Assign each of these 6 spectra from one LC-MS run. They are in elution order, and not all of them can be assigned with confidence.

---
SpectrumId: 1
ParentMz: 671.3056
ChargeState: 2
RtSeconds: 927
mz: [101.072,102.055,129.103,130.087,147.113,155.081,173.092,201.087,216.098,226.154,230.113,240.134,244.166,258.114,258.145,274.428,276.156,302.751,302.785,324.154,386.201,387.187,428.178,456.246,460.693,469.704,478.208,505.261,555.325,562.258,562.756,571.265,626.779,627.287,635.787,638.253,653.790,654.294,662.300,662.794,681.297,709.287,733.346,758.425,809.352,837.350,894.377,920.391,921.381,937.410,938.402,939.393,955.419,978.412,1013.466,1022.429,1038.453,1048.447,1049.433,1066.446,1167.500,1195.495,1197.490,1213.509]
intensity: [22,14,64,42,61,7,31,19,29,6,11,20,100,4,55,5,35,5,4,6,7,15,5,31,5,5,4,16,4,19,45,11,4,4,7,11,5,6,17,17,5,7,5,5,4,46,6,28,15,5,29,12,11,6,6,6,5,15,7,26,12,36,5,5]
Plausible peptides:
- AEQDH[+57.0215]AQTQEK: 70%
- AEQD[+57.0215]HAQTQEK: 5%
The fragments leave the site open.
Fragment annotation under the best match:
101.072 Imm-Q
102.055 Imm-E
129.103 y1-H2O
130.087 y1-NH3
147.113 y1
173.092 a2
201.087 b2
230.113 int(QT)
258.145 y2-H2O
276.156 y2
386.201 y3-H2O
387.187 y3-NH3
460.693 b8-H2O 2+
469.704 b8 2+
505.261 y4
562.258 y9-H2O 2+
562.756 y9-NH3 2+
571.265 y9 2+
626.779 y10-H2O 2+
635.787 y10 2+
638.253 b5
662.300 p-H2O 2+
662.794 p-NH3 2+
681.297 a6
709.287 b6
809.352 a7
837.350 b7
920.391 b8-H2O
938.402 b8
1013.466 y8
1048.447 b9-H2O
1049.433 b9-NH3
1066.446 b9
1167.500 a10
1195.495 b10

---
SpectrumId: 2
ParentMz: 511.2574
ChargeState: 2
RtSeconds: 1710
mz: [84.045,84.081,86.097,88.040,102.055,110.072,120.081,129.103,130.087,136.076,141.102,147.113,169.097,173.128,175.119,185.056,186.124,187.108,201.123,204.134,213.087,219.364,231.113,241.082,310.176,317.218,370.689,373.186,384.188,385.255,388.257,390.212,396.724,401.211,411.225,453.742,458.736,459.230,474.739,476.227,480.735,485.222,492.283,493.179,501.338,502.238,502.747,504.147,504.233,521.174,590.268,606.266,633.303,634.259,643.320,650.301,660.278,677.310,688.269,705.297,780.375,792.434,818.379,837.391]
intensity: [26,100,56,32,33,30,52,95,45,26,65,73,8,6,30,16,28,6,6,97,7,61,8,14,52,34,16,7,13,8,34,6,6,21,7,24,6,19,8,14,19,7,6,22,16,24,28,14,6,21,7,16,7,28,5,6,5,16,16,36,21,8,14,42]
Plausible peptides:
- DND[-18.0106]GHLALGK: 85%
Formula: C43H68N14O15 | Precursor error: +1.4 ppm | Share of listed intensity explained: 55% | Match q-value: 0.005 | From protein: Glutathione S-transferase S1 (GstS1, P41043) | Protein's organism: Drosophila melanogaster | Order not fixed by the main ion series: D3-H5
Fragment annotation:
84.081 Imm-K-NH3
86.097 Imm-L/I
88.040 a1
110.072 Imm-H
129.103 y1-H2O
130.087 y1-NH3
147.113 y1
186.124 y2-H2O
187.108 y2-NH3
204.134 y2
317.218 y3
388.257 y4
396.724 y8 2+
453.742 y9 2+
493.179 a5
501.338 y5
502.747 p-NH3 2+
504.147 b5-NH3
521.174 b5
606.266 a6
634.259 b6
688.269 b7-NH3
705.297 b7
792.434 y8
818.379 b8

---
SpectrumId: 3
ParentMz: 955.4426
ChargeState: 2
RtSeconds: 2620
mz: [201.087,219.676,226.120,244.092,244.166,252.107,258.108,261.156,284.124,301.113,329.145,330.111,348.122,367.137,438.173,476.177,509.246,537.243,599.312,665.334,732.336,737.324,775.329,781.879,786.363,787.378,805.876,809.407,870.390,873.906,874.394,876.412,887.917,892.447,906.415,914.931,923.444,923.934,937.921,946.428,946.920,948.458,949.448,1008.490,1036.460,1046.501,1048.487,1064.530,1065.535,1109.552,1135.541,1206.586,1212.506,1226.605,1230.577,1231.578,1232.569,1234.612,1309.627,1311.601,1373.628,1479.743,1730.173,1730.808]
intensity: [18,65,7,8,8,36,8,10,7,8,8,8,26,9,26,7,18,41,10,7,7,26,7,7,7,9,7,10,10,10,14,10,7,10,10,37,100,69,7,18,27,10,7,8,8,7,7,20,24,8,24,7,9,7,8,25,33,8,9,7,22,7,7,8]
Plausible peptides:
- HNDAVAEM[+15.9949]AEQVD[-18.0106]QLNK: 80%
Fragment annotation:
252.107 b2
261.156 y2
301.113 int(NDA)
329.145 int(AEQ)
330.111 int(AEM[+15.9949]-H2O)
348.122 int(AEM[+15.9949])
367.137 b3
438.173 b4
509.246 a5
537.243 b5
599.312 y5
737.324 b7
809.407 y7-NH3
923.444 p-CH4SO 2+
946.428 p-H2O 2+
946.920 p-NH3 2+
1212.506 b11
1373.628 y12
1479.743 y14-CH4SO

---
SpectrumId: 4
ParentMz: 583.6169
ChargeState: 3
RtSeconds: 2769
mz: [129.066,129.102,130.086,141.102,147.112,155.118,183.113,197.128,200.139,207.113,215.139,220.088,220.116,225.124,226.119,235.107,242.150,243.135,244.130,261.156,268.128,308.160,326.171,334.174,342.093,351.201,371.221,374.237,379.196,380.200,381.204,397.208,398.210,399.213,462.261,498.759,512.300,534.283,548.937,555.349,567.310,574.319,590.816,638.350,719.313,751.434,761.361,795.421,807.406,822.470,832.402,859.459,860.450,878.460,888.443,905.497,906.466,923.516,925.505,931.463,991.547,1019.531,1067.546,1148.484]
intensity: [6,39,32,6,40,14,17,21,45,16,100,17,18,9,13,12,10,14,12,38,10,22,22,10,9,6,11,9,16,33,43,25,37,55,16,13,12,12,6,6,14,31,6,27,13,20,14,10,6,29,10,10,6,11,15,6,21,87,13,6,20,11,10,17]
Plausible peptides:
- NLN[-17.0265]DEIAHQDELINK: 70%
Fragment annotation:
129.102 y1-H2O
130.086 y1-NH3
147.112 y1
200.139 a2
244.130 y2-NH3
261.156 y2
374.237 y3
498.759 y8 2+
590.816 y10 2+
761.361 y13 2+
859.459 y7
1067.546 y9

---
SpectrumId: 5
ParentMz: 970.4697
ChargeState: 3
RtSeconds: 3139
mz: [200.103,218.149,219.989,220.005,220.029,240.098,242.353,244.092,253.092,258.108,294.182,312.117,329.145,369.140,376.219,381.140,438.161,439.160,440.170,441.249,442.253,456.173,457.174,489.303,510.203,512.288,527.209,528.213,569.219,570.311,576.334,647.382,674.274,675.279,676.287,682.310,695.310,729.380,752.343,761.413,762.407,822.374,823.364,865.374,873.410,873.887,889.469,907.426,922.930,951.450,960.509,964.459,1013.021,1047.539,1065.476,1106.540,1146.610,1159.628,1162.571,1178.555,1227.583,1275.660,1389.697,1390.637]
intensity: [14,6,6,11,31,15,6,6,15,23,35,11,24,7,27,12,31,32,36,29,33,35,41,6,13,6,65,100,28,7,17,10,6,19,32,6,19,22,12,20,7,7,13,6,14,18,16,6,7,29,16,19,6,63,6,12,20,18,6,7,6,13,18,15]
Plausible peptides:
- QAEQELADAH[+57.0215]EQLNEVSAQNASISAAK: 50%
- QAEQELADAHE[+57.0215]QLNEVSAQNASISAAK: 15%
The fragments leave the site open.
Fragment annotation under the best match:
200.103 b2
218.149 y2
258.108 int(ADA)
312.117 b3-NH3
329.145 b3
376.219 y4
489.303 y5
569.219 b5-NH3
576.334 y6
682.310 b6-NH3
695.310 b12-H2O 2+
761.413 y8
873.887 b15-NH3 2+
889.469 y9
922.930 b16-H2O 2+
960.509 y10
964.459 p-H2O 3+
1047.539 y11
1146.610 y12
1162.571 y22 2+
1275.660 y13
1389.697 y14

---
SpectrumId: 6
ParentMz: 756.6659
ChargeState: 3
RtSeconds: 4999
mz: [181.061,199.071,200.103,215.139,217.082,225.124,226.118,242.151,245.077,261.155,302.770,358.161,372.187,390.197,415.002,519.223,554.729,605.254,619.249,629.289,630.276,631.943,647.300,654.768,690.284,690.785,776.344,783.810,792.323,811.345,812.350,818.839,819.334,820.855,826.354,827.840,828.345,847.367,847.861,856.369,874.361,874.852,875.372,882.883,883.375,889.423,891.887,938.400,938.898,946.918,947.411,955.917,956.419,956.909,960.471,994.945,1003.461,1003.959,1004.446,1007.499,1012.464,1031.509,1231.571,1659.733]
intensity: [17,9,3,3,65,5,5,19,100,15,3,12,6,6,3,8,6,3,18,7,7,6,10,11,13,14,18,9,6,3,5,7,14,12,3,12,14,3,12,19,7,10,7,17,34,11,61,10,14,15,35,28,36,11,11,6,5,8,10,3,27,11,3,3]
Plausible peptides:
- DELQAALEEAEAALEQEENK, carrying a calcium ion in place of two protons (+37.947 Da) at an undetermined site: 90%
Fragment annotation:
200.103 int(QA)
217.082 a2
242.151 int(LQ)
245.077 b2
261.155 y2
358.161 b3
372.187 y3-H2O
390.197 y3
629.289 y5-H2O
630.276 y5-NH3
647.300 y5
690.785 y12-H2O 2+
776.344 y6
812.350 y14-NH3 2+
820.855 y14 2+
847.367 y15-H2O 2+
847.861 y15-NH3 2+
856.369 y15 2+
882.883 y16-H2O 2+
883.375 y16-NH3 2+
889.423 y7
891.887 y16 2+
946.918 y17-H2O 2+
947.411 y17-NH3 2+
955.917 y17 2+
956.419 y17 2+ M+1
960.471 y8
1003.461 y18-H2O 2+
1003.959 y18-NH3 2+
1012.464 y18 2+
1031.509 y9
1231.571 y11

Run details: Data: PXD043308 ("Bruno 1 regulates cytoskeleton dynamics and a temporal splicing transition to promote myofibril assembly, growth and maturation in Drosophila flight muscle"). Organism of origin: Drosophila melanogaster. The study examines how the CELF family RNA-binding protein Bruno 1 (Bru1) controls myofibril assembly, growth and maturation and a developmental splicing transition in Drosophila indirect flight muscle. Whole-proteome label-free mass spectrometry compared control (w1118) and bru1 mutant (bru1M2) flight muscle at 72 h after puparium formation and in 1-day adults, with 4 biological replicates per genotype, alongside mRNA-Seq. The proteins underwent trypsin digestion. Instrument = Q Exactive HF; fragmentation = HCD.